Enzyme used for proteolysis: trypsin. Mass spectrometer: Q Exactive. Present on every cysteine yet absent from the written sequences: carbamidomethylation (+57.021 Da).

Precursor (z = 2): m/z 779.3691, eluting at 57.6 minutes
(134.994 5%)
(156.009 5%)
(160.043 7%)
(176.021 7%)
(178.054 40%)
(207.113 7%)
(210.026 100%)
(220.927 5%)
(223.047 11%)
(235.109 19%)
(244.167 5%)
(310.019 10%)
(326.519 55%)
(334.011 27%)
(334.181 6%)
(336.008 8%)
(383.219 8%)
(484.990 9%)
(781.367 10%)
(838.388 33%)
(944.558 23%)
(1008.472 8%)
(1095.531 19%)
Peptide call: AYVESGLGPADDAHR - 99%
Mass error: +1.1 ppm
Intensity explained: 24%
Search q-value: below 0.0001
Neutral mass: 1556.724 Da
Order not shown by the fragments: A1-Y2, S5-L7, P9-D12, A13-R15
Peak identities:
y3 +AHR: 383.219
y7: 781.367
y8 +G: 838.388
y11 +SGL: 1095.531
b2 +AY: 235.109
b3 +V: 334.181
a2: 207.113